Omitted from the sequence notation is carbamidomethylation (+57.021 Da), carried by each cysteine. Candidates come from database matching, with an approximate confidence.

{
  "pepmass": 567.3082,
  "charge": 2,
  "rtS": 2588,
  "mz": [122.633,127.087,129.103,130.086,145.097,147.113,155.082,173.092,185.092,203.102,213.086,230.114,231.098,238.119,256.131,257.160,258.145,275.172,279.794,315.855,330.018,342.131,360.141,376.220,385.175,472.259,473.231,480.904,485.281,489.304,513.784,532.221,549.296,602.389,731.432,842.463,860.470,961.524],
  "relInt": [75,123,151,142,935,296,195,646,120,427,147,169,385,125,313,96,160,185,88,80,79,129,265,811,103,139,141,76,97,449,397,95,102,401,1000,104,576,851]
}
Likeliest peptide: ATTEEIITQK
Chance of being right: 99%
Calculated monoisotopic mass: 1132.5976 Da
Share of listed intensity explained: 87%
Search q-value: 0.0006
Species: Hypsibius exemplaris
Annotation: {"y1-H2O": 129.103, "y1-NH3": 130.086, "a2": 145.097, "y1": 147.113, "b2-H2O": 155.082, "b2": 173.092, "int(TT-H2O)": 185.092, "int(TT)": 203.102, "int(TE-H2O)": 213.086, "int(TQ)": 230.114, "int(TE)": 231.098, "b3-H2O": 256.131, "y2-H2O": 257.160, "y2-NH3": 258.145, "y2": 275.172, "int(TEE-H2O)": 342.131, "int(TEE)": 360.141, "y3": 376.220, "b4-H2O": 385.175, "y8-H2O 2+": 472.259, "y4": 489.304, "b5": 532.221, "y5": 602.389, "y6": 731.432, "y7-H2O": 842.463, "y7": 860.470, "y8": 961.524}

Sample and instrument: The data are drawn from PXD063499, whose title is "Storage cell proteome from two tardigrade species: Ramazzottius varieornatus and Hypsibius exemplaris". The study covers Ramazzottius varieornatus and Hypsibius exemplaris. Recorded for this sample: material: storage cells; treatment: starved 48 h. The digestion used trypsin. Spectra were acquired by HCD fragmentation; the instrument was Orbitrap Exploris 480.